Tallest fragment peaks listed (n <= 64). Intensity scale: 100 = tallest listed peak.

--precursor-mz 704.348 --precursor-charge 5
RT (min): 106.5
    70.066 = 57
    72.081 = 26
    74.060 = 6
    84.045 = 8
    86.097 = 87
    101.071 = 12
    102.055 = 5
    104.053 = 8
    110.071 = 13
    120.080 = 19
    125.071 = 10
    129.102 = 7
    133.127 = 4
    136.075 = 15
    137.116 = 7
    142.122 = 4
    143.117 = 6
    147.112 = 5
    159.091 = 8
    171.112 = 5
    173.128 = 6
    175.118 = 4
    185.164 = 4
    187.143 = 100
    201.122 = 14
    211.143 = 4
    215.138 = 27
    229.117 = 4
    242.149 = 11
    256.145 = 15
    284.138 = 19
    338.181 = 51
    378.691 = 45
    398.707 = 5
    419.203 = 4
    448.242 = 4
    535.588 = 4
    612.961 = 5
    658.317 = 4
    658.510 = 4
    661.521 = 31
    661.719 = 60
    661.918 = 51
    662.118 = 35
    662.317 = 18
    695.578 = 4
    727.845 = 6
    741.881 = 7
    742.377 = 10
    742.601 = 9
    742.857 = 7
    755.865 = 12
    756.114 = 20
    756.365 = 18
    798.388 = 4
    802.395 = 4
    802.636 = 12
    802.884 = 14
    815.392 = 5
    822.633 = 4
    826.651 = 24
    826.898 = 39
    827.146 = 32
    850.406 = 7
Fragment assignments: 175.118 = y1 +R, 338.181 = y2 +Y, 378.691 = y5²⁺ +FRD, 850.406 = y13²⁺, 612.961 = y14³⁺ +H, 661.521 = y26⁵⁺, 215.138 = b2 +TI, 802.395 = b20³⁺, 74.060 = a1, 187.143 = a2, 211.143 = internal IP, 256.145 = internal PW-CO, 284.138 = internal PW, 419.203 = internal DFR, 70.066 = imm. P, 72.081 = imm. V, 84.045 = imm. E-H2O, 86.097 = imm. L/I, 101.071 = imm. Q, 102.055 = imm. E, 104.053 = imm. M, 110.071 = imm. H, 120.080 = imm. F, 136.075 = imm. Y, 159.091 = imm. W, 661.719 = y26⁵⁺ 13C, 661.918 = y26⁵⁺ 13C2, 662.118 = y26⁵⁺ 13C3
Top hit: TIPWLENRVPENTMHAMQQKLEDFRDYR
Probability correct: 90%
Other candidates: none found
Modified residues: none
Chemical formula: C154H237N45O46S2
Calculated monoisotopic mass: 3516.7031 Da
Cleavages seen: 7 of 27
Source protein: Alpha-actinin-1 (ACTN1, P12814)
Residues: 293-320
Organism: Homo sapiens
Observed mass: 3516.704 Da
Order taken from the database: T1-I2, P3-M14, A16-K20, L21-D23, F24-D26

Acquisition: The sample originates from Homo sapiens. Recorded for this sample: strain: U2OS; material: cells; extract: nuclear fraction; method: SILAC labelling, Q Exactive. Proteolysis was carried out with trypsin. How were the ions fragmented? By HCD.